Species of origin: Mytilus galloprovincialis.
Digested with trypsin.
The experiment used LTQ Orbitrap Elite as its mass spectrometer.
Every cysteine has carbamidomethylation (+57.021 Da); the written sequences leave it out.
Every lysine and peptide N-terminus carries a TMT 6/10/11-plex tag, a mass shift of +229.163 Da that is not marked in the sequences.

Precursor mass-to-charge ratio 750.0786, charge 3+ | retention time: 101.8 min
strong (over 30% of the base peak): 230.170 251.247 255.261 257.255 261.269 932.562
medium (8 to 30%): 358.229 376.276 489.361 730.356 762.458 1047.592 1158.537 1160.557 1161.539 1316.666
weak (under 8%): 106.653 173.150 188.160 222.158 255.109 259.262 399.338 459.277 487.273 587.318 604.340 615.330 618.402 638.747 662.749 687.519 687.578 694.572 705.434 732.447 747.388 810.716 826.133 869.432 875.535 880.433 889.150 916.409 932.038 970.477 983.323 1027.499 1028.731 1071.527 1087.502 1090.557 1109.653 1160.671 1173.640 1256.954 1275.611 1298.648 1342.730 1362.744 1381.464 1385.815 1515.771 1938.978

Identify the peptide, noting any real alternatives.
1. QEQDRTTIN(deam)GLGSELK	0.99

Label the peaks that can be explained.
230.170 = whole tag; 358.229 = b1; 376.276 = y1; 459.277 = a2; 487.273 = b2; 489.361 = y2; 615.330 = b3; 618.402 = y3; 705.434 = y4; 730.356 = b4; 762.458 = y5; 869.432 = b5-NH3; 875.535 = y6; 880.433 = b14++; 932.562 = y7; 970.477 = b6-NH3; 1047.592 = y8; 1071.527 = b7-NH3; 1160.671 = y9; 1298.648 = b9-H2O; 1316.666 = b9